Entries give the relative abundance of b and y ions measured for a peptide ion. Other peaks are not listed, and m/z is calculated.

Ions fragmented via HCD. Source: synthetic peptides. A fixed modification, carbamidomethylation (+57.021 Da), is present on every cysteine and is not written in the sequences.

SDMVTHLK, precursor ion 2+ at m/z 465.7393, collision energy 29
147.113 | 0.14 [y(1)]
203.066 | 0.63 [b(2)]
260.197 | 0.19 [y(2)]
299.190 | 0.01 [y(5) 2+]
334.107 | 0.29 [b(3)]
364.710 | 0.31 [y(6) 2+]
397.256 | 0.23 [y(3)]
422.223 | 0.14 [y(7) 2+]
433.175 | 0.02 [b(4)]
498.303 | 1.00 [y(4)]
534.223 | 0.01 [b(5)]
597.372 | 0.96 [y(5)]
671.282 | 0.04 [b(6)]
728.412 | 0.93 [y(6)]
784.366 | 0.04 [b(7)]
843.439 | 0.19 [y(7)]

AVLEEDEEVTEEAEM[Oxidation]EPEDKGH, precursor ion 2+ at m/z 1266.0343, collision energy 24
156.077 | 0.10 [y(1)]
213.098 | 0.11 [y(2)]
341.193 | 0.43 [y(3)]
456.220 | 0.09 [y(4)]
542.282 | 0.07 [b(5)]
657.309 | 0.10 [b(6)]
682.315 | 1.00 [y(6)]
786.352 | 0.22 [b(7)]
811.358 | 0.21 [y(7)]
915.394 | 0.42 [b(8)]
937.883 | 0.30 [y(16) 2+]
958.393 | 0.33 [y(8)]
995.397 | 0.20 [y(17) 2+]
1014.463 | 0.65 [b(9)]
1059.918 | 0.36 [y(18) 2+]
1087.436 | 0.27 [y(9)]
1124.440 | 0.30 [y(19) 2+]
1158.473 | 0.53 [y(10)]
1180.982 | 0.32 [y(20) 2+]
1244.553 | 0.21 [b(11)]
1287.516 | 0.46 [y(11)]
1373.595 | 0.12 [b(12)]
1416.558 | 0.26 [y(12)]
1444.633 | 0.11 [b(13)]
1517.606 | 0.60 [y(13)]
1616.674 | 0.31 [y(14)]
1720.711 | 0.07 [b(15)]
1745.717 | 0.09 [y(15)]
1849.753 | 0.28 [b(16)]

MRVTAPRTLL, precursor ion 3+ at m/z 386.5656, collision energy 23
132.102 | 0.35 [y(1)]
194.112 | 0.01 [b(3) 2+]
244.636 | 0.06 [b(4) 2+]
245.186 | 0.02 [y(2)]
280.155 | 0.03 [b(5) 2+]
288.149 | 0.03 [b(2)]
300.197 | 0.24 [y(5) 2+]
386.240 | 0.25 [y(7) 2+]
387.217 | 0.07 [b(3)]
406.732 | 0.05 [b(7) 2+]
457.255 | 0.25 [b(8) 2+]
488.265 | 0.23 [b(4)]
502.335 | 0.05 [y(4)]
513.797 | 1.00 [b(9) 2+]
559.302 | 0.19 [b(5)]
599.388 | 0.80 [y(5)]
670.425 | 0.03 [y(6)]

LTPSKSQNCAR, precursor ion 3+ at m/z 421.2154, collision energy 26
215.139 | 0.16 [b(2)]
432.211 | 0.10 [y(7) 2+]
475.727 | 0.21 [y(8) 2+]
520.230 | 0.02 [y(4)]
524.254 | 1.00 [y(9) 2+]
574.777 | 0.04 [y(10) 2+]
648.288 | 0.03 [y(5)]
735.320 | 0.20 [y(6)]
863.415 | 0.03 [y(7)]
950.447 | 0.04 [y(8)]

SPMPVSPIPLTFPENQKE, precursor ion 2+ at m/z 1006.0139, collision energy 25
185.092 | 0.13 [b(2)]
276.155 | 0.12 [y(2)]
316.133 | 0.12 [b(3)]
404.214 | 0.04 [y(3)]
413.185 | 0.09 [b(4)]
512.254 | 0.26 [b(5)]
518.257 | 0.08 [y(4)]
553.280 | 0.01 [y(9) 2+]
599.286 | 0.24 [b(6)]
601.806 | 0.07 [y(10) 2+]
647.299 | 0.02 [y(5)]
658.348 | 0.01 [y(11) 2+]
696.339 | 0.03 [b(7)]
706.875 | 0.06 [y(12) 2+]
744.352 | 0.83 [y(6)]
750.391 | 0.13 [y(13) 2+]
809.423 | 0.44 [b(8)]
848.451 | 1.00 [y(15) 2+]
891.421 | 0.23 [y(7)]
906.475 | 0.01 [b(9)]
913.971 | 0.24 [y(16) 2+]
962.498 | 0.04 [y(17) 2+]
992.468 | 0.15 [y(8)]
1019.559 | 0.07 [b(10)]
1105.552 | 0.03 [y(9)]
1120.607 | 0.09 [b(11)]
1202.605 | 0.86 [y(10)]
1267.676 | 0.26 [b(12)]
1315.689 | 0.04 [y(11)]
1412.742 | 0.64 [y(12)]
1493.771 | 0.03 [b(14)]
1499.774 | 0.37 [y(13)]
1598.842 | 0.06 [y(14)]
1607.814 | 0.03 [b(15)]
1695.895 | 0.26 [y(15)]
1735.872 | 0.04 [b(16)]
1826.936 | 0.04 [y(16)]

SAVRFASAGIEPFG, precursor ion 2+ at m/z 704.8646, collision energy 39
159.076 | 0.05 [b(2)]
223.108 | 0.76 [y(2)]
258.145 | 0.04 [b(3)]
320.160 | 1.00 [y(3)]
360.195 | 0.01 [b(7) 2+]
414.246 | 0.16 [b(4)]
424.225 | 0.01 [b(9) 2+]
449.203 | 0.02 [y(4)]
545.288 | 0.01 [b(11) 2+]
561.314 | 0.04 [b(5)]
632.352 | 0.06 [b(6)]
719.383 | 0.07 [b(7)]
790.421 | 0.06 [b(8)]
847.442 | 0.59 [b(9)]
960.526 | 0.19 [b(10)]
1089.569 | 0.58 [b(11)]

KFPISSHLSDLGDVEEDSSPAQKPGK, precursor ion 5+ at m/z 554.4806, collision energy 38
147.113 | 0.16 [y(1)]
204.134 | 0.18 [y(2)]
276.171 | 0.41 [b(2)]
301.187 | 0.98 [y(3)]
314.692 | 0.03 [y(6) 2+]
363.219 | 1.00 [y(7) 2+]
373.223 | 0.02 [b(3)]
399.219 | 0.04 [b(7) 2+]
406.735 | 0.21 [y(8) 2+]
429.282 | 0.34 [y(4)]
450.251 | 0.10 [y(9) 2+]
455.761 | 0.05 [b(8) 2+]
486.307 | 0.02 [b(4)]
499.277 | 0.05 [b(9) 2+]
507.764 | 0.16 [y(10) 2+]
556.790 | 0.49 [b(10) 2+]
572.286 | 0.13 [y(11) 2+]
613.332 | 0.07 [b(11) 2+]
628.378 | 0.24 [y(6)]
636.807 | 0.09 [y(12) 2+]
641.843 | 0.09 [b(12) 2+]
660.372 | 0.01 [b(6)]
699.357 | 0.34 [b(13) 2+]
714.339 | 0.01 [b(20) 3+]
725.430 | 0.75 [y(7)]
748.891 | 0.03 [b(14) 2+]
797.430 | 0.06 [b(7)]
812.462 | 0.12 [y(8)]
899.495 | 0.06 [y(9)]
910.515 | 0.05 [b(8)]
1014.521 | 0.05 [y(10)]
1112.573 | 0.02 [b(10)]
1397.706 | 0.03 [b(13)]

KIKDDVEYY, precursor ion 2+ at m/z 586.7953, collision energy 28
182.081 | 0.52 [y(1)]
242.186 | 0.05 [b(2)]
300.671 | 0.02 [b(5) 2+]
345.145 | 0.70 [y(2)]
350.205 | 0.03 [b(6) 2+]
370.281 | 0.03 [b(3)]
414.727 | 0.13 [b(7) 2+]
474.187 | 0.02 [y(3)]
485.308 | 0.03 [b(4)]
496.258 | 0.37 [b(8) 2+]
600.335 | 0.06 [b(5)]
699.404 | 0.18 [b(6)]
828.446 | 1.00 [b(7)]
931.404 | 0.09 [y(7)]
991.509 | 0.47 [b(8)]
1044.488 | 0.05 [y(8)]

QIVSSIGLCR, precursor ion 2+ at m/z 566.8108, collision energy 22
175.119 | 0.02 [y(1)]
242.150 | 0.42 [b(2)]
335.150 | 0.15 [y(2)]
341.218 | 0.15 [b(3)]
396.705 | 0.14 [y(7) 2+]
428.250 | 0.04 [b(4)]
446.239 | 0.20 [y(8) 2+]
448.234 | 0.10 [y(3)]
505.255 | 0.86 [y(4)]
515.282 | 0.03 [b(5)]
618.339 | 0.28 [y(5)]
628.366 | 0.01 [b(6)]
705.371 | 0.37 [y(6)]
792.403 | 0.88 [y(7)]
891.472 | 1.00 [y(8)]
1004.556 | 0.02 [y(9)]

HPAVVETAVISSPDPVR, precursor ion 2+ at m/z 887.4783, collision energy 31
175.119 | 0.09 [y(1)]
235.119 | 0.97 [b(2)]
306.156 | 0.09 [b(3)]
371.240 | 1.00 [y(3)]
405.224 | 0.12 [b(4)]
504.293 | 0.07 [b(5)]
583.320 | 0.06 [y(5)]
596.322 | 0.01 [b(12) 2+]
633.336 | 0.05 [b(6)]
670.352 | 0.08 [y(6)]
734.383 | 0.02 [b(7)]
757.384 | 0.15 [y(7)]
805.420 | 0.05 [b(8)]
818.949 | 0.08 [y(16) 2+]
870.468 | 0.22 [y(8)]
904.489 | 0.06 [b(9)]
969.536 | 0.19 [y(9)]
1017.573 | 0.04 [b(10)]
1040.573 | 0.16 [y(10)]
1141.621 | 0.25 [y(11)]
1270.664 | 0.29 [y(12)]
1369.732 | 0.32 [y(13)]
1403.717 | 0.04 [b(14)]
1468.801 | 0.31 [y(14)]
1539.838 | 0.43 [y(15)]
1636.891 | 0.13 [y(16)]

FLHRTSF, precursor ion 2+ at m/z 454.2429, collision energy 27
166.086 | 0.06 [y(1)]
253.118 | 0.03 [y(2)]
261.160 | 0.10 [b(2)]
277.664 | 0.01 [b(4) 2+]
324.167 | 0.87 [y(5) 2+]
328.187 | 0.03 [b(5) 2+]
354.166 | 0.01 [y(3)]
371.703 | 0.08 [b(6) 2+]
380.709 | 0.39 [y(6) 2+]
398.219 | 0.05 [b(3)]
510.267 | 0.18 [y(4)]
554.320 | 0.03 [b(4)]
647.326 | 1.00 [y(5)]
655.367 | 0.01 [b(5)]
742.399 | 0.03 [b(6)]
760.410 | 0.14 [y(6)]

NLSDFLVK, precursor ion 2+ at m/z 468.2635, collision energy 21
147.113 | 0.06 [y(1)]
228.134 | 0.31 [b(2)]
246.181 | 0.06 [y(2)]
315.166 | 0.01 [b(3)]
354.700 | 0.01 [y(6) 2+]
359.265 | 0.02 [y(3)]
411.242 | 0.06 [y(7) 2+]
506.334 | 0.03 [y(4)]
577.262 | 0.01 [b(5)]
621.361 | 0.07 [y(5)]
708.393 | 1.00 [y(6)]
789.414 | 0.01 [b(7)]
821.477 | 0.04 [y(7)]

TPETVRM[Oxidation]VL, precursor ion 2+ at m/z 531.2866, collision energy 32
132.102 | 0.10 [y(1)]
199.108 | 0.54 [b(2)]
231.170 | 0.04 [y(2)]
328.150 | 0.18 [b(3)]
342.687 | 0.04 [b(6) 2+]
367.715 | 0.01 [y(6) 2+]
378.206 | 0.02 [y(3)]
416.205 | 0.24 [b(7) 2+]
429.198 | 0.05 [b(4)]
465.739 | 0.09 [b(8) 2+]
480.763 | 1.00 [y(8) 2+]
534.307 | 0.16 [y(4)]
633.375 | 0.18 [y(5)]
684.367 | 0.04 [b(6)]
734.423 | 0.73 [y(6)]
831.403 | 0.06 [b(7)]
863.466 | 0.64 [y(7)]
930.471 | 0.02 [b(8)]
960.518 | 0.14 [y(8)]